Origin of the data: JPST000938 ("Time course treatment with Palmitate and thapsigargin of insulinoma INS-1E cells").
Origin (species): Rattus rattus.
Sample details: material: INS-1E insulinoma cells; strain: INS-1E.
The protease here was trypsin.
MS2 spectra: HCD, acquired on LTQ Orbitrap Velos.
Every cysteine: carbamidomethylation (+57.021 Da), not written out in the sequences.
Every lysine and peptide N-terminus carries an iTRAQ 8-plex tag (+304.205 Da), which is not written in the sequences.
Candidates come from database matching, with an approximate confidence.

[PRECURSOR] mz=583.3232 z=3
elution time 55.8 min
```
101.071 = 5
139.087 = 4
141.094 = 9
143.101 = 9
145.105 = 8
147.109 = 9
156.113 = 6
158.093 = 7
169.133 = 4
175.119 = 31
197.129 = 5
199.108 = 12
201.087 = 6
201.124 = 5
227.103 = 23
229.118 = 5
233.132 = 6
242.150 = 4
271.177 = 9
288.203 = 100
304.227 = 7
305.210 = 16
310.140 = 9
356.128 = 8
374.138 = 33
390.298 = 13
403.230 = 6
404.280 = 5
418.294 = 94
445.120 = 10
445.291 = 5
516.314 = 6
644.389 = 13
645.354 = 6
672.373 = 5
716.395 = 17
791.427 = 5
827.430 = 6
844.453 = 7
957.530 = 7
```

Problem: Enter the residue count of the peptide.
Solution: It contains 12 residues.

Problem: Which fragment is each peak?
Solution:
| m/z | ion |
|---|---|
| 175.119 | y1 +R |
| 288.203 | y2 +L |
| 403.230 | y3 +D |
| 516.314 | y4 +I |
| 645.354 | y5 +E |
| 716.395 | y6 +A |
| 844.453 | y7 +Q |
| 957.530 | y8 +L |
| 418.294 | b1 +I |
| 644.389 | b3 +PE |
| 791.427 | b4 +M(ox) |
| 158.093 | y1-NH3 |
| 271.177 | y2-NH3 |
| 827.430 | y7-NH3 |
| 390.298 | a1 |
| 199.108 | PE-CO internal |
| 201.087 | AE internal |
| 201.124 | ID-CO internal |
| 227.103 | PE internal |
| 229.118 | ID internal |
| 242.150 | LQ internal |
| 356.128 | PEM(ox)-H2O internal |
| 374.138 | PEM(ox) internal |
| 101.071 | Q immonium |
| 305.210 | tag ion |

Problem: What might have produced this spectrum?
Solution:
1) IPEM(ox)LQAEIDLR | firm, 99%

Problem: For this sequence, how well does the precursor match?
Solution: The expected m/z is 583.3237, making the error -0.9 ppm.

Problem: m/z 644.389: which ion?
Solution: Ion b3 is the peak at m/z 644.389: the first 3 residues (IPE), charge 1+.

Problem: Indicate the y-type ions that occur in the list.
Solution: y1, y2, y3, y4, y5, y6, y7 and y8.